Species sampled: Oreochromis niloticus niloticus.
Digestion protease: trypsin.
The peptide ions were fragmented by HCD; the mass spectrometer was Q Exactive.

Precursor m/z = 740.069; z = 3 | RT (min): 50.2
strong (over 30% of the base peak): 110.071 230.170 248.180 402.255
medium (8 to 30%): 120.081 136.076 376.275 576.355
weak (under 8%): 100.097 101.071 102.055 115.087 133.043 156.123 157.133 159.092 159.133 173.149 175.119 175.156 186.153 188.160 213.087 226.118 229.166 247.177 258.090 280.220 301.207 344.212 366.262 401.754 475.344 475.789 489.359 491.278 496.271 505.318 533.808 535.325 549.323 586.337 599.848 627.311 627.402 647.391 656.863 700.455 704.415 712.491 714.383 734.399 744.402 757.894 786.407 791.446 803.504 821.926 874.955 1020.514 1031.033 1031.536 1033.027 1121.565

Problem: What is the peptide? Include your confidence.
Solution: (tmt)-K(tmt)TDFFTGGDSGAAEK(tmt) (99%)

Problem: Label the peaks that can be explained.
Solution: y1 at 376.275; y2 at 505.318; y3 at 576.355; y4 at 647.391; y5 at 704.415; y6 at 791.446; y9 at 1020.514; y10 at 1121.565; b3 at 803.504; b3²⁺ at 402.255; b4²⁺ at 475.789; b5²⁺ at 549.323; b6²⁺ at 599.848; b8²⁺ at 656.863; b9²⁺ at 714.383; b10²⁺ at 757.894; b11²⁺ at 786.407; b12²⁺ at 821.926; precursor-NH3³⁺ at 734.399; Imm-E at 102.055; Imm-F at 120.081; cleaved tag at 230.170

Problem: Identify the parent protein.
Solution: Nuclear migration protein nudC (NUDC, I3JL44), residues 73 to 87.

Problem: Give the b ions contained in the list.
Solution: b3, b4, b5, b6, b8, b9, b10, b11 and b12.

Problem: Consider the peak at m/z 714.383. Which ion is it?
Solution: The m/z 714.383 peak is b9²⁺, meaning the first 9 residues (KTDFFTGGD), charge 2+.

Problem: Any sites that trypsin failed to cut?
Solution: n = 1; after K1.